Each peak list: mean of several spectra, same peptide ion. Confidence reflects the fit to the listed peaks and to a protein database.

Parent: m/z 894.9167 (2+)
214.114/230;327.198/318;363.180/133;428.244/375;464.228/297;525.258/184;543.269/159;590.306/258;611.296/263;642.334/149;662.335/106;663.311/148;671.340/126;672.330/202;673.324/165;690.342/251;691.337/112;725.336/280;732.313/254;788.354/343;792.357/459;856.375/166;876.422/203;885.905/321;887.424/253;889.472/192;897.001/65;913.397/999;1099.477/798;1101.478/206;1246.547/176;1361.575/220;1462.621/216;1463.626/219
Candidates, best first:
1. NVLTN(+0.98)FWGMNFTTDK (99%)
Mods: deamidation on N5
Explained intensity: 76%
Bond coverage: 11 of 14
Stretches of unproven order: N1-V2, T13-K15
Explained peaks: [(363.180, "y3+"), (464.228, "y4+"), (611.296, "y5+"), (725.336, "y6+"), (856.375, "y7+"), (913.397, "y8+"), (1099.477, "y9+"), (1246.547, "y10+"), (1361.575, "y11+"), (1462.621, "y12+"), (788.354, "y13++"), (214.114, "b2+"), (327.198, "b3+"), (428.244, "b4+"), (543.269, "b5+"), (690.342, "b6+"), (876.422, "b7+"), (525.258, "b5-H2O+"), (672.330, "b6-H2O+"), (673.324, "b6-NH3+"), (662.335, "a6+"), (885.905, "prec-H2O++"), (691.337, "b6+ iso1"), (1463.626, "y12+ iso1")]

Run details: The specimen is from Zea mays. The technique used to fragment the peptides was CID.